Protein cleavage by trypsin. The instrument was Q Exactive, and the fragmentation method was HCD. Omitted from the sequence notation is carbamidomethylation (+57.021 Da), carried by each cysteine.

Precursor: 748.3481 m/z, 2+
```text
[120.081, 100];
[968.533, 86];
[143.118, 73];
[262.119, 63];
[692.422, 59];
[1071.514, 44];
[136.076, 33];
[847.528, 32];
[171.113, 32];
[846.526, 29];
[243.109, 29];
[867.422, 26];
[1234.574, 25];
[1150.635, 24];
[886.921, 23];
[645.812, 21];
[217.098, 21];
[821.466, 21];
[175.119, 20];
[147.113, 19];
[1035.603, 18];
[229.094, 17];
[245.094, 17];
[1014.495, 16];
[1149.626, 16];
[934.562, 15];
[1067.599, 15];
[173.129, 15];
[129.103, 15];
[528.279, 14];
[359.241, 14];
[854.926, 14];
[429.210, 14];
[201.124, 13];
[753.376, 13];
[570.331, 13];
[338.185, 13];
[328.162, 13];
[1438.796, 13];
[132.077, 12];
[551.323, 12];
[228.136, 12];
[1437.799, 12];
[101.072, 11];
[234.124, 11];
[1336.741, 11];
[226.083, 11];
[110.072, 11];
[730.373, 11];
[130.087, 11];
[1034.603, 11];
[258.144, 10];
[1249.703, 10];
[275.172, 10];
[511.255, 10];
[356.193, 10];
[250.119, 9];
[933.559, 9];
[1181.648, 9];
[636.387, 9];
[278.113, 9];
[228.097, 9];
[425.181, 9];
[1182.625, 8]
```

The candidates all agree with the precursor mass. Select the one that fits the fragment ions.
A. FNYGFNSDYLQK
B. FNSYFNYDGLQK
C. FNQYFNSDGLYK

A. How many b and y ions match? 10 for A, 4 for B and 3 for C.

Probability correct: 99%
Interpreted peaks:
imm(Q) 101.072
imm(F) 120.081
y1-H2O 129.103
y1-NH3 130.087
imm(Y) 136.076
y1 147.113
a2 234.124
b2-NH3 245.094
y2-NH3 258.144
b2 262.119
y2 275.172
b3 425.181
y4 551.323
y6 753.376
y7 867.422
y8 1014.495
y9 1071.514
y10 1234.574